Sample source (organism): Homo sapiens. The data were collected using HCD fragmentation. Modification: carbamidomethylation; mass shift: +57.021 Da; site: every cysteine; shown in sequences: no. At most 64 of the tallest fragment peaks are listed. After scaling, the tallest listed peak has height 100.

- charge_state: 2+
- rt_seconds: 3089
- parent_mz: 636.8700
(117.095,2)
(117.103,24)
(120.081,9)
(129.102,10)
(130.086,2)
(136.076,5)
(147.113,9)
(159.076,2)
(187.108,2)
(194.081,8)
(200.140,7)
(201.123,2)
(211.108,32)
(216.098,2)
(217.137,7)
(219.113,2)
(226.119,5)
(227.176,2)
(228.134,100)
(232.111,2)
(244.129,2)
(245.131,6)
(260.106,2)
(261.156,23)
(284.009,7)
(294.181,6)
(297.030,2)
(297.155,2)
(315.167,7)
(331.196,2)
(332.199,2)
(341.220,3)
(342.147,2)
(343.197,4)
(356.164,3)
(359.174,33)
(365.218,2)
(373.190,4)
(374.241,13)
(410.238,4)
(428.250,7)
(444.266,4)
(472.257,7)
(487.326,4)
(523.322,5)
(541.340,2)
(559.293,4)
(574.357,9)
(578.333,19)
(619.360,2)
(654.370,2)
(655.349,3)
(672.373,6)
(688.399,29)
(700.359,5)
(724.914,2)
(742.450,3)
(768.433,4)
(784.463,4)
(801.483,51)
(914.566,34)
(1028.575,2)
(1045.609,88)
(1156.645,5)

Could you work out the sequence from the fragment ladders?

The precursor m/z of 636.8700 at charge 2+ translates to a neutral mass of 1271.725 Da.

Start at 19.018 (water plus a proton) and follow the y series from the C-terminus:
y1 147.113: +128.095 = K
y2 261.156: +114.043 = N
y3 374.241: +113.085 = L/I
y4 487.326: +113.085 = L/I
y5 574.357: +87.031 = S
y6 688.399: +114.042 = N
y7 801.483: +113.084 = L/I
y8 914.566: +113.083 = L/I
y9 1045.609: +131.043 = M
The whole peptide (MH+) lies 227.12 above the last y ion, matching a gap that could be A + R, or L/I + N, or Q + V

b ladder as read from the N-terminus, with a proton (1.007) as the base:
b2 228.134: +227.127 = a gap that could be A + R, or L/I + N, or Q + V
b3 359.174: +131.040 = M
b4 472.257: +113.083 = L/I

These steps get as far as <gap 227.127>MLLNSLLNK, leaving the gaps open. Each L may be isoleucine.

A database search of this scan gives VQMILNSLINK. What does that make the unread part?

VQ weighs 227.127, for the gap of 227.127.
Total: 1271.727 Da calculated, 1271.725 Da from the precursor.

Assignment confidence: 99%
Peak annotations:
- 129.102: y1-H2O
- 130.086: y1-NH3
- 147.113: y1
- 200.140: a2
- 201.123: int. SL
- 211.108: b2-NH3
- 217.137: int. MI-CO
- 227.176: int. IL
- 228.134: b2
- 232.111: int. QM-CO
- 244.129: y2-NH3
- 245.131: int. MI
- 260.106: int. QM
- 261.156: y2
- 297.155: int. LNS-H2O
- 315.167: int. LNS
- 341.220: int. ILN
- 342.147: b3-NH3
- 359.174: b3
- 373.190: int. QMI
- 374.241: y3
- 428.250: int. ILNS
- 444.266: a4
- 472.257: b4
- 487.326: y4
- 574.357: y5
- 578.333: y10-H2O(2+)
- 688.399: y6
- 784.463: y7-NH3
- 801.483: y7
- 914.566: y8
- 1028.575: y9-NH3
- 1045.609: y9
- 1156.645: y10-NH3